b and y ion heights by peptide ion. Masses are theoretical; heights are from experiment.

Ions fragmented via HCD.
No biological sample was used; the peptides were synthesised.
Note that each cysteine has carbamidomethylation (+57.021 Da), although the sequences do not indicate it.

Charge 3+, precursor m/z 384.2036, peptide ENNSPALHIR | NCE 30
175.119	34	y1
213.135	41	y3^2
244.093	2	b2
269.677	27	y4^2
288.203	42	y2
305.195	30	y5^2
353.722	100	y6^2
397.238	19	y7^2
425.262	95	y3
538.346	71	y4
609.383	76	y5
706.436	54	y6
793.468	7	y7

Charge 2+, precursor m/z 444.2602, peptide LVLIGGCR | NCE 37
175.119	20	y1
213.160	69	b2
225.100	1	y4^2
281.642	1	y5^2
326.244	7	b3
335.150	2	y2
392.171	7	y3
449.193	96	y4
562.277	66	y5
675.361	100	y6
774.429	11	y7

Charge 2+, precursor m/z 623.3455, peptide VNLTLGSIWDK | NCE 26
147.113	5	y1
214.119	100	b2
262.140	9	y2
327.203	32	b3
409.724	1	y7^2
428.250	19	b4
448.219	16	y3
460.248	1	y8^2
516.790	7	y9^2
541.334	9	b5
561.303	5	y4
573.811	4	y10^2
598.356	2	b6
648.335	11	y5
705.357	95	y6
798.472	1	b8
818.441	75	y7
919.488	94	y8
984.551	1	b9
1032.572	70	y9
1099.578	1	b10
1146.615	14	y10

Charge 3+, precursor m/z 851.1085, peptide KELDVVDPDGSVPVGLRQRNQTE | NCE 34
148.060	1	y1
249.108	1	y2
258.145	5	b2
371.229	7	b3
486.256	8	b4
551.292	1	y9^2
585.324	7	b5
647.311	1	y5
649.352	6	y11^2
684.393	3	b6
698.886	1	y12^2
742.402	1	y13^2
770.913	58	y14^2
775.369	2	y6
799.420	5	b7
810.928	1	b16^2
828.427	2	y15^2
876.953	100	y16^2
934.466	9	y17^2
984.001	9	y18^2
1033.535	5	y19^2
1091.048	4	y20^2
1147.590	5	y21^2
1212.112	3	y22^2
1297.697	1	y11

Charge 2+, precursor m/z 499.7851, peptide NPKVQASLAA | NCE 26
161.092	100	y2
212.103	5	b2
274.176	8	y3
284.166	1	b5^2
319.685	7	b6^2
340.198	5	b3
361.208	3	y4
363.201	52	b7^2
419.743	43	b8^2
439.266	8	b4
442.764	5	y9^2
455.261	29	b9^2
560.304	2	y6
567.325	12	b5
638.362	20	b6
725.394	97	b7
787.467	4	y8
838.478	92	b8
884.520	2	y9
909.515	5	b9

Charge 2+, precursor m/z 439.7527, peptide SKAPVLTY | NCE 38
182.081	100	y1
216.134	18	b2
242.150	1	b5^2
283.129	42	y2
287.171	15	b3
349.216	1	b7^2
384.224	6	b4
483.293	28	b5
596.377	9	b6
697.424	1	b7

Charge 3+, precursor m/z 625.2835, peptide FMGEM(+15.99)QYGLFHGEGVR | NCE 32
175.119	23	y1
279.116	24	b2
327.670	31	y6^2
331.209	29	y3
336.138	7	b3
486.257	32	y9^2
517.273	83	y5
567.788	54	y10^2
631.817	18	y11^2
654.332	68	y6
705.335	37	y12^2
798.367	100	y14^2
801.400	78	y7
863.887	26	y15^2
914.484	16	y8
971.506	98	y9
1134.569	69	y10
1262.628	8	y11

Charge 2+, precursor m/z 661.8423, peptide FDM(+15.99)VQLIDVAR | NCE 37
175.119	36	y1
246.156	15	y2
263.103	36	b2
345.224	71	y3
410.138	62	b3
460.251	42	y4
509.206	4	b4
573.336	47	y5
686.420	79	y6
814.478	100	y7
913.547	63	y8
1060.582	4	y9

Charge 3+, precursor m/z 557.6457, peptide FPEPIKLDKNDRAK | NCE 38
147.113	14	y1
218.150	2	y2
245.128	13	b2
302.164	1	y5^2
366.212	6	y6^2
374.171	5	b3
374.251	16	y3
423.725	3	y7^2
480.267	10	y8^2
489.278	6	y4
544.315	41	y9^2
584.308	1	b5
600.857	15	y10^2
603.321	23	y5
649.383	100	y11^2
713.904	9	y12^2
731.416	28	y6
762.431	10	y13^2
846.443	26	y7
959.527	30	y8
1087.622	18	y9
1200.706	4	y10
1297.759	3	y11

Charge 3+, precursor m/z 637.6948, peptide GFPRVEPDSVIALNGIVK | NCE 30
147.113	9	y1
205.097	8	b2
246.181	9	y2
359.265	2	y3
414.271	9	y8^2
416.287	9	y4
458.251	2	b4
493.241	16	b9^2
530.330	22	y5
542.775	14	b10^2
599.317	4	b11^2
613.361	2	y12^2
634.835	3	b12^2
643.414	45	y6
686.362	21	b6
691.377	2	b13^2
714.451	100	y7
827.535	66	y8
853.994	14	y16^2
898.442	15	b8
926.603	3	y9
985.474	39	b9
1084.542	53	b10
1268.663	3	b12